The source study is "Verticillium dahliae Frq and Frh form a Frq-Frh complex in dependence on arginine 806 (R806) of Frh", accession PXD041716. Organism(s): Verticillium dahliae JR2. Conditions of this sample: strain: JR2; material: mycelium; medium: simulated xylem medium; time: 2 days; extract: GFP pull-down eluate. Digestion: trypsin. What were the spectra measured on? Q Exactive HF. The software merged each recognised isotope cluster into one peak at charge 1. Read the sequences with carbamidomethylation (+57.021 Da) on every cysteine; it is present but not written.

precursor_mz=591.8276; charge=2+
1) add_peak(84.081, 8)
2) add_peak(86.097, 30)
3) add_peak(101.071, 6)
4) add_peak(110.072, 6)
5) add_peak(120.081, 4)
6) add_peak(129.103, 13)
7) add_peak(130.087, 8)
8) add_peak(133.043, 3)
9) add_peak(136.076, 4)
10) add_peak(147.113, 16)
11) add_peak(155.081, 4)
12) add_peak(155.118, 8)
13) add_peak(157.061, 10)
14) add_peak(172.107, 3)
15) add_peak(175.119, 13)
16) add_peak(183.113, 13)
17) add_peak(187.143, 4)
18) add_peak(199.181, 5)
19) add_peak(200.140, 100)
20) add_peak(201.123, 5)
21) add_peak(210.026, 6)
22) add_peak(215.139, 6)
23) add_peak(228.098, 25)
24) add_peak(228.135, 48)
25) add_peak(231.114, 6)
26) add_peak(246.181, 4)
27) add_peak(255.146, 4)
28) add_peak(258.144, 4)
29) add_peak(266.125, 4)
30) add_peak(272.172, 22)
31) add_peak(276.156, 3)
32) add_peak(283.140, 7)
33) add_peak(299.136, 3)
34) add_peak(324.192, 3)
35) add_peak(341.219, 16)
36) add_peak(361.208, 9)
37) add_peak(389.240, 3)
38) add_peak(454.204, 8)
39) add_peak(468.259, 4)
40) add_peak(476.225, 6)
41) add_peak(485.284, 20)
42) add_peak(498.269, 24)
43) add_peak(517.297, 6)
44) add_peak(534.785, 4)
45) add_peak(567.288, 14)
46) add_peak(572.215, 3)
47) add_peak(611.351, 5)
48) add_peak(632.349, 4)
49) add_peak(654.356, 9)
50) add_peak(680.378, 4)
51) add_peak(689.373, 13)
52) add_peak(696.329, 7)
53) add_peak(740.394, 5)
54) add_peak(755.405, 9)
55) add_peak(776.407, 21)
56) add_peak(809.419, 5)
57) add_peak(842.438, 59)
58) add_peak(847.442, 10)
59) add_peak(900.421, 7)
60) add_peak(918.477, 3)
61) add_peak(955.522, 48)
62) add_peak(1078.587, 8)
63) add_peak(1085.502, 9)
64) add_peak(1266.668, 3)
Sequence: NLISTHQLEK [99%]
Modified residues: none
Chemical formula: C51H87N15O17
Calculated monoisotopic mass: 1181.6404 Da
Precursor mass error: +0.2 ppm
Bond coverage: 8 of 9
Protein match: 2-oxoglutarate reductase (BJF96_g5875, A0A2J8F126)
Residues: 267-276
Ions assigned:
1) add_peak(84.081, 8) immonium K-NH3
2) add_peak(86.097, 30) immonium L/I
3) add_peak(101.071, 6) immonium Q
4) add_peak(110.072, 6) immonium H
5) add_peak(120.081, 4) ?
6) add_peak(129.103, 13) y(1)-H2O
7) add_peak(130.087, 8) y(1)-NH3
8) add_peak(133.043, 3) ?
9) add_peak(136.076, 4) ?
10) add_peak(147.113, 16) y(1)
11) add_peak(155.081, 4) ?
12) add_peak(155.118, 8) ?
13) add_peak(157.061, 10) ?
14) add_peak(172.107, 3) ?
15) add_peak(175.119, 13) ?
16) add_peak(183.113, 13) IS-H2O internal
17) add_peak(187.143, 4) ?
18) add_peak(199.181, 5) ?
19) add_peak(200.140, 100) a(2)
20) add_peak(201.123, 5) IS internal
21) add_peak(210.026, 6) ?
22) add_peak(215.139, 6) ?
23) add_peak(228.098, 25) ?
24) add_peak(228.135, 48) b(2)
25) add_peak(231.114, 6) ?
26) add_peak(246.181, 4) ?
27) add_peak(255.146, 4) ?
28) add_peak(258.144, 4) y(2)-H2O
29) add_peak(266.125, 4) HQ internal
30) add_peak(272.172, 22) ?
31) add_peak(276.156, 3) y(2)
32) add_peak(283.140, 7) ?
33) add_peak(299.136, 3) ?
34) add_peak(324.192, 3) b(3)-NH3
35) add_peak(341.219, 16) b(3)
36) add_peak(361.208, 9) ?
37) add_peak(389.240, 3) y(3)
38) add_peak(454.204, 8) STHQ internal
39) add_peak(468.259, 4) ?
40) add_peak(476.225, 6) ?
41) add_peak(485.284, 20) ?
42) add_peak(498.269, 24) ?
43) add_peak(517.297, 6) y(4)
44) add_peak(534.785, 4) ?
45) add_peak(567.288, 14) ?
46) add_peak(572.215, 3) ?
47) add_peak(611.351, 5) ?
48) add_peak(632.349, 4) ?
49) add_peak(654.356, 9) y(5)
50) add_peak(680.378, 4) ?
51) add_peak(689.373, 13) ?
52) add_peak(696.329, 7) ?
53) add_peak(740.394, 5) ?
54) add_peak(755.405, 9) y(6)
55) add_peak(776.407, 21) b(7)-H2O
56) add_peak(809.419, 5) ?
57) add_peak(842.438, 59) y(7)
58) add_peak(847.442, 10) ?
59) add_peak(900.421, 7) ?
60) add_peak(918.477, 3) ?
61) add_peak(955.522, 48) y(8)
62) add_peak(1078.587, 8) ?
63) add_peak(1085.502, 9) ?
64) add_peak(1266.668, 3) ?